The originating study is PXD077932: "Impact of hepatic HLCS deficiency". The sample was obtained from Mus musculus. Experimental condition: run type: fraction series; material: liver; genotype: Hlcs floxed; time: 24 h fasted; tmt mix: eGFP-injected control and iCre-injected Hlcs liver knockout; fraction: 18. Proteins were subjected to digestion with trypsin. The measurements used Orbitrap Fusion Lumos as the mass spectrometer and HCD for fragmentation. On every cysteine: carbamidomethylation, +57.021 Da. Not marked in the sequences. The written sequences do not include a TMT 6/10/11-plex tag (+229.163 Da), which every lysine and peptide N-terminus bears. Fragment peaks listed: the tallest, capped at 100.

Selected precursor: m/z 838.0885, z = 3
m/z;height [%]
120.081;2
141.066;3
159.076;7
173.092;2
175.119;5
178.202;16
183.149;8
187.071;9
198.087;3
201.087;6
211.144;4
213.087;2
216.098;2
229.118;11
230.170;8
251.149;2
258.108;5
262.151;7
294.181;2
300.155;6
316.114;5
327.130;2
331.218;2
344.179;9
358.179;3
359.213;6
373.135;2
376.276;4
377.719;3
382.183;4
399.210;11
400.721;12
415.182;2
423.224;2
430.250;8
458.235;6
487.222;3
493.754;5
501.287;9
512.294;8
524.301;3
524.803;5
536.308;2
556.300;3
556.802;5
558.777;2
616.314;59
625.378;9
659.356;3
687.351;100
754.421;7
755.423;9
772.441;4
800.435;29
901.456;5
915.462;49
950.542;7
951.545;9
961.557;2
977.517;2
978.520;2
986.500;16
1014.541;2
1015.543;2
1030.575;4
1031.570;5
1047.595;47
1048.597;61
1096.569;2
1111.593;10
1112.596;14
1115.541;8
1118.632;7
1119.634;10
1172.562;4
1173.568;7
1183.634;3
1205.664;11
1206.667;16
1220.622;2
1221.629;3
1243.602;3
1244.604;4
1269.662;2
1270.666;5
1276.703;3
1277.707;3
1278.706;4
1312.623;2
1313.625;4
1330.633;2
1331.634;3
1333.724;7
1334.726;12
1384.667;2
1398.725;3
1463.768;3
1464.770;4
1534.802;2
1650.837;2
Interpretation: EAADAIDAEGASAPLM[Oxidation]ELLHSR (prob. 99%)
Calculated monoisotopic mass: 2511.2478 Da
Error: -1.6 ppm
Cleavages seen: 21 of 21
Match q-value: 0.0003
Protein: Junction plakoglobin (Jup, Q02257)
Organism: Mus musculus
Order taken from the database: none
Ion assignments: 141.066 (internal AS-H2O), 159.076 (internal AS), 173.092 (internal AE-CO), 175.119 (y1), 183.149 (internal PL-CO), 187.071 (internal AD), 198.087 (internal GAS-H2O), 201.087 (internal AE), 211.144 (internal PL), 216.098 (internal GAS), 229.118 (internal ID), 230.170 (whole tag), 251.149 (internal LH), 258.108 (internal AAD), 262.151 (y2), 300.155 (internal DAI), 316.114 (internal DAE), 331.218 (a1), 358.179 (internal PLM[Oxidation]), 359.213 (b1), 373.135 (internal DAEG), 377.719 (y6++), 382.183 (y3-NH3), 399.210 (y3), 415.182 (internal DAID), 430.250 (b2), 487.222 (internal PLM[Oxidation]E), 501.287 (b3), 512.294 (y4), 524.301 (y9-CH4SO++), 556.300 (y9++), 616.314 (b4), 625.378 (y5), 659.356 (a5), 687.351 (b5), 754.421 (y6), 772.441 (a6), 800.435 (b6), 901.456 (y7), 915.462 (b7), 950.542 (y8-CH4SO), 986.500 (b8), 1014.541 (y8), 1015.543 (y8 iso1), 1047.595 (y9-CH4SO), 1048.597 (y9-CH4SO iso1), 1111.593 (y9), 1112.596 (y9 iso1), 1115.541 (b9), 1118.632 (y10-CH4SO), 1172.562 (b10), 1205.664 (y11-CH4SO), 1206.667 (y11-CH4SO iso1), 1243.602 (b11), 1244.604 (b11 iso1), 1269.662 (y11), 1276.703 (y12-CH4SO), 1277.707 (y12-CH4SO iso1), 1278.706 (y12-CH4SO iso2), 1312.623 (b12-H2O), 1330.633 (b12), 1331.634 (b12 iso1), 1333.724 (y13-CH4SO)